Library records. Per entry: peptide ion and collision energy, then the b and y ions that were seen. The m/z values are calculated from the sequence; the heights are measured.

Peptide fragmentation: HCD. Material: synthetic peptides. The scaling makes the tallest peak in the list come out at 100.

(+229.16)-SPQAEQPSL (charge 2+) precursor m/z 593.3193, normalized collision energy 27
[
peak 219.134 8.0 <y2+>
peak 316.187 86.0 <y3+>
peak 444.245 3.0 <y4+>
peak 542.314 11.0 <b3+>
peak 613.351 16.0 <b4+>
peak 742.393 25.0 <b5+>
peak 869.436 4.0 <y8+>
peak 870.452 100.0 <b6+>
]

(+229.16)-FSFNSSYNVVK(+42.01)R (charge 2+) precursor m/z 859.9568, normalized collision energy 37
[
peak 175.119 100.0 <y1+>
peak 345.224 21.0 <y2+>
peak 377.239 61.0 <b1+>
peak 444.293 19.0 <y3+>
peak 464.271 49.0 <b2+>
peak 543.361 16.0 <y4+>
peak 611.339 25.0 <b3+>
peak 657.404 11.0 <y5+>
peak 725.382 33.0 <b4+>
peak 812.414 23.0 <b5+>
peak 820.468 11.0 <y6+>
peak 899.446 43.0 <b6+>
peak 907.500 13.0 <y7+>
peak 994.532 22.0 <y8+>
peak 1062.509 21.0 <b7+>
peak 1108.575 23.0 <y9+>
peak 1176.552 58.0 <b8+>
peak 1255.643 21.0 <y10+>
peak 1275.621 20.0 <b9+>
peak 1342.675 34.0 <y11+>
peak 1374.689 9.0 <b10+>
peak 1544.795 9.0 <b11+>
]

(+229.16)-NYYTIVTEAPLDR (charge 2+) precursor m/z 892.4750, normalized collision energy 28
[
peak 175.119 100.0 <y1+>
peak 344.213 39.0 <b1+>
peak 500.283 19.0 <y4+>
peak 507.276 35.0 <b2+>
peak 571.320 66.0 <y5+>
peak 670.340 24.0 <b3+>
peak 700.362 9.0 <y6+>
peak 771.387 30.0 <b4+>
peak 801.410 27.0 <y7+>
peak 884.472 84.0 <b5+>
peak 983.540 38.0 <b6+>
peak 1013.563 15.0 <y9+>
peak 1084.588 15.0 <b7+>
peak 1114.610 28.0 <y10+>
peak 1213.630 44.0 <b8+>
peak 1277.674 36.0 <y11+>
peak 1284.667 39.0 <b9+>
peak 1440.737 24.0 <y12+>
peak 1609.831 20.0 <b12+>
]

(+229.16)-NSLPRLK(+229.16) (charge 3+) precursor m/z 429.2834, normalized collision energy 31
[
peak 245.184 2.0 <y2++>
peak 323.234 3.0 <y3++>
peak 344.213 15.0 <b1+>
peak 371.760 100.0 <y4++>
peak 376.276 75.0 <y1+>
peak 399.245 56.0 <b5++>
peak 428.303 10.0 <y5++>
peak 431.245 89.0 <b2+>
peak 455.787 7.0 <b6++>
peak 471.819 12.0 <y6++>
peak 489.360 67.0 <y2+>
peak 544.329 77.0 <b3+>
]

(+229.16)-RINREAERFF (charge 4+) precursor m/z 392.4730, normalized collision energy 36
[
peak 166.086 65.6 <y1+>
peak 193.639 39.6 <b1++>
peak 250.181 5.2 <b2++>
peak 257.171 22.9 <b4+++>
peak 300.186 12.5 <b5+++>
peak 307.203 39.6 <b3++>
peak 313.155 17.7 <y2+>
peak 323.865 6.2 <b6+++>
peak 366.879 43.8 <b7+++>
peak 386.271 10.4 <b1+>
peak 469.256 38.5 <y3+>
peak 499.355 11.5 <b2+>
peak 534.765 34.4 <y8++>
peak 549.815 100.0 <b7++>
peak 591.307 17.7 <y9++>
peak 598.298 41.7 <y4+>
peak 613.398 14.6 <b3+>
peak 669.336 45.8 <y5+>
peak 798.378 24.0 <y6+>
]

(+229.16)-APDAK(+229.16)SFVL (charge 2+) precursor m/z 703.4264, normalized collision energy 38
[
peak 231.170 7.0 <y2+>
peak 301.207 100.0 <b1+>
peak 398.260 2.0 <b2+>
peak 471.295 13.0 <b5++>
peak 513.287 46.0 <b3+>
peak 514.811 19.0 <b6++>
peak 553.326 5.0 <y8++>
peak 584.324 5.0 <b4+>
peak 588.345 48.0 <b7++>
peak 637.879 33.0 <b8++>
peak 822.529 3.0 <y5+>
peak 893.566 19.0 <y6+>
peak 1008.593 2.0 <y7+>
peak 1105.646 32.0 <y8+>
]

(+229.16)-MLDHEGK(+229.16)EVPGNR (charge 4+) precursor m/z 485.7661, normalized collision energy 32
[
peak 175.119 8.0 <y1+>
peak 222.122 6.0 <y4++>
peak 346.183 3.0 <y3+>
peak 361.211 5.0 <b1+>
peak 363.694 41.0 <b4++>
peak 423.906 13.0 <b7+++>
peak 428.215 22.0 <b5++>
peak 443.236 65.0 <y4+>
peak 451.247 16.0 <y10+++>
peak 456.726 5.0 <b6++>
peak 466.920 45.0 <b8+++>
peak 474.295 5.0 <b2+>
peak 489.590 1.0 <y11+++>
peak 499.943 24.0 <b9+++>
peak 514.806 8.0 <y7++>
peak 527.284 1.0 <y12+++>
peak 542.305 9.0 <y5+>
peak 543.317 100.0 <y8++>
peak 551.301 2.0 <b11+++>
peak 589.322 85.0 <b3+>
peak 607.838 81.0 <y9++>
peak 671.347 7.0 <y6+>
peak 676.368 4.0 <y10++>
peak 699.876 5.0 <b8++>
peak 726.381 8.0 <b4+>
peak 733.881 2.0 <y11++>
peak 749.410 4.0 <b9++>
]

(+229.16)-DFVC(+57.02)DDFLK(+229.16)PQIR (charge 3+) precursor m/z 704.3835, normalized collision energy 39
[
peak 175.119 65.0 <y1+>
peak 288.203 9.0 <y2+>
peak 345.197 61.0 <b1+>
peak 435.790 12.0 <y5++>
peak 492.266 47.0 <b2+>
peak 492.332 5.0 <y6++>
peak 513.314 71.0 <y4+>
peak 565.866 100.0 <y7++>
peak 591.334 46.0 <b3+>
peak 623.379 36.0 <y8++>
peak 760.908 14.0 <y10++>
peak 799.918 34.0 <b9++>
peak 810.443 8.0 <y11++>
peak 866.392 37.0 <b5+>
peak 870.572 11.0 <y5+>
peak 883.977 11.0 <y12++>
peak 912.474 13.0 <b11++>
peak 969.016 13.0 <b12++>
peak 981.419 58.0 <b6+>
peak 983.656 8.0 <y6+>
peak 1128.487 14.0 <b7+>
peak 1241.571 9.0 <b8+>
peak 1245.752 6.0 <y8+>
peak 1520.809 8.0 <y10+>
]

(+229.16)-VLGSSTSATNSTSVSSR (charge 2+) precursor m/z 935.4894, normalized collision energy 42
[
peak 175.119 35.0 <y1+>
peak 262.151 9.0 <y2+>
peak 329.239 100.0 <b1+>
peak 349.183 11.0 <y3+>
peak 442.323 30.0 <b2+>
peak 448.251 7.0 <y4+>
peak 499.344 18.0 <b3+>
peak 535.283 10.0 <y5+>
peak 586.376 13.0 <b4+>
peak 636.331 6.0 <y6+>
peak 673.408 10.0 <b5+>
peak 723.363 7.0 <y7+>
peak 774.456 9.0 <b6+>
peak 837.406 5.0 <y8+>
peak 861.488 11.0 <b7+>
peak 932.525 9.0 <b8+>
peak 938.454 4.0 <y9+>
peak 1009.491 4.0 <y10+>
peak 1033.573 5.0 <b9+>
peak 1096.523 5.0 <y11+>
peak 1147.616 2.0 <b10+>
peak 1197.571 2.0 <y12+>
peak 1284.603 3.0 <y13+>
peak 1371.635 2.0 <y14+>
peak 1428.656 7.0 <y15+>
peak 1541.740 7.0 <y16+>
peak 1695.860 2.0 <b16+>
]